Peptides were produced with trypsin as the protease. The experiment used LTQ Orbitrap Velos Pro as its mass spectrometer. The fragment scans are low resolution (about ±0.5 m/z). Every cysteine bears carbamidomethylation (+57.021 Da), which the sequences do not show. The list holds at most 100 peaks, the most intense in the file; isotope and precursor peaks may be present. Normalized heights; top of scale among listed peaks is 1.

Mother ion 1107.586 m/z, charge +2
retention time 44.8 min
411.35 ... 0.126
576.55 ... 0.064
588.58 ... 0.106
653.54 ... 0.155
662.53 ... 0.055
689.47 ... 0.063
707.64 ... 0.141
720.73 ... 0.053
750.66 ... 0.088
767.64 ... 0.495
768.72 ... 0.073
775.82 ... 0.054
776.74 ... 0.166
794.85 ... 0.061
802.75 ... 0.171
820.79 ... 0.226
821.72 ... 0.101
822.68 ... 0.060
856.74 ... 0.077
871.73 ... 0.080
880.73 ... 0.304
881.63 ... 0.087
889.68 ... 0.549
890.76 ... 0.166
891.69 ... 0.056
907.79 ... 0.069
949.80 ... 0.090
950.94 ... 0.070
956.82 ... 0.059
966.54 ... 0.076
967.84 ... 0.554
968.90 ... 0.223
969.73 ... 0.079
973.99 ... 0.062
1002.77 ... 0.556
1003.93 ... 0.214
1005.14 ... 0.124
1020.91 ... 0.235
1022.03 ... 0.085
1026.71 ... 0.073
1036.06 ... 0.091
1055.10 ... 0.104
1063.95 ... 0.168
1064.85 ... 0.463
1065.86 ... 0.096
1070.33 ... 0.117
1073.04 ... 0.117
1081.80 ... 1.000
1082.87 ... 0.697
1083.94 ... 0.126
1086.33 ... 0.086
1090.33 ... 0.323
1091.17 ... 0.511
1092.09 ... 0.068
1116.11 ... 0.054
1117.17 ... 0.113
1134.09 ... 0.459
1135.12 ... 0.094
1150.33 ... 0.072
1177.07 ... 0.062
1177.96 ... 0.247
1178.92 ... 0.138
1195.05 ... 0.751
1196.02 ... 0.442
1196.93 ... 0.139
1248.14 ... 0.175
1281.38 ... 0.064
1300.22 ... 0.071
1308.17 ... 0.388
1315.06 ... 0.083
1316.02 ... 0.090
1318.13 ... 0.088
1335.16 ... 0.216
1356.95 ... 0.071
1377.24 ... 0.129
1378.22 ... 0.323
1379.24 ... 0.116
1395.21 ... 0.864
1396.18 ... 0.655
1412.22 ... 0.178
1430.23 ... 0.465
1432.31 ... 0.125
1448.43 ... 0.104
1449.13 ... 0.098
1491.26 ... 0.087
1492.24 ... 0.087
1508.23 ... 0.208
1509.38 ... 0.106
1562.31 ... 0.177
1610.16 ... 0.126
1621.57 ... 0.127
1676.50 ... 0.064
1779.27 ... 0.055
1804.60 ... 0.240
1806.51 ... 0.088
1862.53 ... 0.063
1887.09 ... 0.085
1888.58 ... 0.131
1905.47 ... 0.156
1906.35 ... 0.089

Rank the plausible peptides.
1. TSYLELISLLNSINNQTYK [firm]

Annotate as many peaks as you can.
411.35 = y3, 576.55 = b5-H2O, 653.54 = y5, 707.64 = b6, 750.66 = y6-NH3, 767.64 = y6, 768.72 = y6+i, 802.75 = b7-H2O, 820.79 = b7, 821.72 = b7+i, 880.73 = y7, 881.63 = y7+i, 889.68 = b8-H2O, 890.76 = b8-H2O+i, 907.79 = b8, 949.80 = y8-H2O, 950.94 = y8-H2O+i, 967.84 = y8, 968.90 = y8+i, 1020.91 = b9, 1022.03 = b9+i, 1081.80 = y9, 1082.87 = y9+i, 1116.11 = b10-H2O, 1134.09 = b10, 1135.12 = b10+i, 1177.07 = y10-H2O, 1177.96 = y10-NH3, 1178.92 = y10-NH3+i, 1195.05 = y10, 1196.02 = y10+i, 1248.14 = b11, 1308.17 = y11, 1318.13 = b12-NH3, 1335.16 = b12, 1395.21 = y12, 1396.18 = y12+i, 1430.23 = b13-H2O, 1508.23 = y13, 1509.38 = y13+i, 1562.31 = b14, 1905.47 = b17, 1906.35 = b17+i